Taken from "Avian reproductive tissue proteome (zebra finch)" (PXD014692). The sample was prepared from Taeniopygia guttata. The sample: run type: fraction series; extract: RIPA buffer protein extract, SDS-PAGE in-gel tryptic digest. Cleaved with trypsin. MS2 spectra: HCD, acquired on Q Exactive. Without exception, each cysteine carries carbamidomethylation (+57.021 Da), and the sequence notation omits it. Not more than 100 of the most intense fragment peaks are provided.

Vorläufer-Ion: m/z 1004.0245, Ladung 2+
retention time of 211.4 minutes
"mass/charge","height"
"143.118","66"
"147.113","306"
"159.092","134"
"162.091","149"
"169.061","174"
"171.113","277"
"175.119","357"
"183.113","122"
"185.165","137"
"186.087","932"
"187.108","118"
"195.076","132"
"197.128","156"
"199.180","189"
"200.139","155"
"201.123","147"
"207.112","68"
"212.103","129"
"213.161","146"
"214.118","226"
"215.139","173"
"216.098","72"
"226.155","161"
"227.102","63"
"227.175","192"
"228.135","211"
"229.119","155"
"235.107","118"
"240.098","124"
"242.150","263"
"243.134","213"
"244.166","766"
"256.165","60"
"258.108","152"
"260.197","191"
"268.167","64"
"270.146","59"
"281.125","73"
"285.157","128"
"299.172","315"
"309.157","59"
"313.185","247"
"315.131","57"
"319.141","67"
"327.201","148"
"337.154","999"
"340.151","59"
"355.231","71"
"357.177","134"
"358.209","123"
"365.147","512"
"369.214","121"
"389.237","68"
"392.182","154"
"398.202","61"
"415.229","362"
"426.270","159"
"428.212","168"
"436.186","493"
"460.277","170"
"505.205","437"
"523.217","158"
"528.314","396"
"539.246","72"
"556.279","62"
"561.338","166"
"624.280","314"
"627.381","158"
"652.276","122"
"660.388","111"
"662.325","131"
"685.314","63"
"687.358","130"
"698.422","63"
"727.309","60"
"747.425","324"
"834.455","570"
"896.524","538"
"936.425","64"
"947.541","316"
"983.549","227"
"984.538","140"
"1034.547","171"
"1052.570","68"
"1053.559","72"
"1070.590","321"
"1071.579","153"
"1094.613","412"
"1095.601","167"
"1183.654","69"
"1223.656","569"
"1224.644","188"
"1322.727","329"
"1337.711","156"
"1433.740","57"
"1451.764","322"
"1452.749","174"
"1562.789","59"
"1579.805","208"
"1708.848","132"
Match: GQLEQEVEFLSSSLAQ[Deamidated]LK (99%)
Modifications: deamidation on Q16
Chemical formula: C88H143N21O32
Theoretical neutral mass: 2006.0208 Da
Precursor error: +6.8 ppm
Intensity explained: 30%
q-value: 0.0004
Measured neutral mass: 2006.034 Da
Explained peaks: 147.113: y1, 169.061: b2-NH3, 186.087: b2, 260.197: y2, 299.172: b3, 357.177: QEV internal, 389.237: y3, 428.212: b4, 460.277: y4, 539.246: b5-NH3, 556.279: b5, 660.388: y6, 685.314: b6, 747.425: y7, 834.455: y8, 947.541: y9, 1094.613: y10, 1223.656: y11, 1322.727: y12, 1433.740: y13-H2O, 1451.764: y13, 1562.789: y14-NH3, 1579.805: y14, 1708.848: y15